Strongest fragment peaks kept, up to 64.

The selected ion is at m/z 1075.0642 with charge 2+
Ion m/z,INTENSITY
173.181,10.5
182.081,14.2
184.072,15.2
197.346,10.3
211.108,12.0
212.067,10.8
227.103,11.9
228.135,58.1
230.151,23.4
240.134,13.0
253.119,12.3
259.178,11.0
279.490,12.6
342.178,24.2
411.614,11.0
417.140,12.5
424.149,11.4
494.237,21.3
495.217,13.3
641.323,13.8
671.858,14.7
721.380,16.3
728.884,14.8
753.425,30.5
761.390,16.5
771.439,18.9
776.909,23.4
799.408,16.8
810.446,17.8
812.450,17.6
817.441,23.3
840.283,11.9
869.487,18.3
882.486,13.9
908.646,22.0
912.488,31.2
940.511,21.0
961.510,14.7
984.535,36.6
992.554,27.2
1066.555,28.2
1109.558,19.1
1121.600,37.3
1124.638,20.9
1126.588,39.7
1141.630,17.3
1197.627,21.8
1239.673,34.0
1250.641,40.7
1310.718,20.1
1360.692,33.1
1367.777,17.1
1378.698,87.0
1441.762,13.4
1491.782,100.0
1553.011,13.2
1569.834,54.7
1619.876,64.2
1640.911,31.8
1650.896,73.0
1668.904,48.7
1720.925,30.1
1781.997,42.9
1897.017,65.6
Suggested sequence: LNNSTKIQEERQKVIDAY
Conf.: 99%
Modifications: none
Elemental formula: C92H153N27O32
Calculated mass: 2148.1175 Da
Mass error: -1.7 ppm
Explained intensity: 65%
Backbone bonds with an ion: 15 of 17
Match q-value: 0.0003
Protein's organism: Caenorhabditis elegans
Residues the ladder does not order: L1-N2, R11-Q12
Peaks accounted for:
182.081 → y1
211.108 → b2-NH3
228.135 → b2
230.151 → int. TK
253.119 → y2
342.178 → b3
641.323 → b6-NH3
721.380 → b12++
753.425 → b7-H2O
771.439 → b7
776.909 → b13-NH3++
810.446 → y13++
882.486 → b15-H2O++
961.510 → y16++
984.535 → b17++
992.554 → y8
1066.555 → prec-NH3++
1121.600 → y9
1250.641 → y10
1360.692 → y11-H2O
1378.698 → y11
1491.782 → y12
1569.834 → b13
1619.876 → y13
1640.911 → a14
1650.896 → b14-H2O
1668.904 → b14
1720.925 → y14
1781.997 → b15
1897.017 → b16

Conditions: Sample from Caenorhabditis elegans. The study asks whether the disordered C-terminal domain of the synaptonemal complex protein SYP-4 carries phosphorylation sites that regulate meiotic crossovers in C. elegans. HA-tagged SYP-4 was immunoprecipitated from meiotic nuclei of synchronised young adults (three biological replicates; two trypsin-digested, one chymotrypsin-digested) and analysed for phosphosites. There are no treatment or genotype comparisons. Experimental condition: strain: syp-4::ha(ie29); gfp::cosa-1(meIs8); genotype: HA-tagged SYP-4, GFP-tagged COSA-1; material: meiotic nuclei from germline; time: young adult (48 hours after L1); medium: peptone-enriched nematode growth medium with E. coli OP50; treatment: bait: anti-HA antibody (SYP-4::HA); extract: anti-HA immunoprecipitation, in-gel digestion. The digestion used chymotrypsin.